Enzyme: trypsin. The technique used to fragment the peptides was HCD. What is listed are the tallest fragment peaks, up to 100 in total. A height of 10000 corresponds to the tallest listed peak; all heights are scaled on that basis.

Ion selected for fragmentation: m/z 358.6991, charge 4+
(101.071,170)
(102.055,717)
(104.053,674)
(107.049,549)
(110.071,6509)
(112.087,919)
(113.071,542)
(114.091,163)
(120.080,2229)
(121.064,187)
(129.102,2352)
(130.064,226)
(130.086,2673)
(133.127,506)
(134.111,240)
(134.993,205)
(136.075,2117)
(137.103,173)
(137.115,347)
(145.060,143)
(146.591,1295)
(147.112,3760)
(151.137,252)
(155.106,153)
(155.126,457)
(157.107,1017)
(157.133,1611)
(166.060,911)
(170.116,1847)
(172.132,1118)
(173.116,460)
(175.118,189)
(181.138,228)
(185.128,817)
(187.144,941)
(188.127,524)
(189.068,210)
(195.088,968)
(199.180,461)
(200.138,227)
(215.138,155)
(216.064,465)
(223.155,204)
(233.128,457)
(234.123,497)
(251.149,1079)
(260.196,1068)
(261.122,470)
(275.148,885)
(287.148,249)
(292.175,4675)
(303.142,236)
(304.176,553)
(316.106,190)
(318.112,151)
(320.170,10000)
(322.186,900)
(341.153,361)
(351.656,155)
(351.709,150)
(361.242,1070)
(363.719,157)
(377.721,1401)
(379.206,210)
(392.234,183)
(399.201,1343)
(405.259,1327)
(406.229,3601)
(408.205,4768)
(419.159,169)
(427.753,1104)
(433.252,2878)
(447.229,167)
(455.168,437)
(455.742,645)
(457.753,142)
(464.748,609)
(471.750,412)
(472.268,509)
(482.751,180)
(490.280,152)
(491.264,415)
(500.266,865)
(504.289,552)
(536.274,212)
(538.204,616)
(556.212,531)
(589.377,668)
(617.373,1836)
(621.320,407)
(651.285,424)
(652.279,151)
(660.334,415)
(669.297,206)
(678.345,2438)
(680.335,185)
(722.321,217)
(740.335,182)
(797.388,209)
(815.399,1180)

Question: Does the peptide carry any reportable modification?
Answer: None.

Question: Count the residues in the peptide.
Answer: Its length is 12 residues.

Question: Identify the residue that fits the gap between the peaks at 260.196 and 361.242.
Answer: With a residue mass of 101.048, threonine (T) matches the gap of 101.046.

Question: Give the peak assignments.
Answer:
immonium E 102.055
immonium M 104.053
immonium H 110.071
immonium R-NH3 112.087
y1-H2O 129.102
y1-NH3 130.086
immonium Y 136.075
y1 147.112
internal LA-CO 157.133
internal LA 185.128
internal TL-CO 187.144
internal GM 189.068
internal HG 195.088
internal TL 215.138
internal IH-CO 223.155
internal IH 251.149
y2 260.196
a2 292.175
b2-NH3 303.142
internal GME 318.112
b2 320.170
internal AIH 322.186
y3 361.242
b6^2 377.721
internal AIHG 379.206
y7-H2O^2 399.201
a3 405.259
b7^2 406.229
y7^2 408.205
internal GMET 419.159
b3 433.252
internal HGME 455.168
y8-H2O^2 455.742
y8^2 464.748
b8^2 471.750
y4 490.280
y9-H2O^2 491.264
y9^2 500.266
b4 504.289
b9^2 536.274
a5 589.377
b5 617.373
y5 621.320
y6-H2O 660.334
y6 678.345
y7-H2O 797.388
y7 815.399

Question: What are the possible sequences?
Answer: RYLAIHGMETLK (0.99)

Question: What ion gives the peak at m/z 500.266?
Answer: The signal at m/z 500.266 corresponds to y9^2, namely the last 9 residues (AIHGMETLK), charge 2+.

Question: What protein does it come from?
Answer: Zinc finger protein 346 (ZNF346, Q9UL40), residues 103 to 114.